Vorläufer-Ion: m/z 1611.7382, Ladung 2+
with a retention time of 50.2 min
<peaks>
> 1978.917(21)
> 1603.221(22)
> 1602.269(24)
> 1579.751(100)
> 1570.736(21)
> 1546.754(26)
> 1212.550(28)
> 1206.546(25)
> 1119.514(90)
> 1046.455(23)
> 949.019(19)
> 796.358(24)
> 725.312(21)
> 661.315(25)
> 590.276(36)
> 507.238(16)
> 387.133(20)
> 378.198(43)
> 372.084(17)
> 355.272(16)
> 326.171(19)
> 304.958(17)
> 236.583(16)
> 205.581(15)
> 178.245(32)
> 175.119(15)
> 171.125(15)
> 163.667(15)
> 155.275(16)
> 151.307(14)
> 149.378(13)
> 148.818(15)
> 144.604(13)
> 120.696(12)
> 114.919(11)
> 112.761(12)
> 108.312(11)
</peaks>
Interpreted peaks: none made
Top hit: no reliable match
Neutral mass: 3221.462 Da

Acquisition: Organism: Prevotella intermedia ATCC 25611 = DSM 20706. Sample conditions: strain: ATCC 25611; medium: brain-heart infusion and tryptic soy broth with hemin, vitamin K and cysteine; time: 24 h growth. The digestion used trypsin. The instrument used was Orbitrap Fusion Lumos.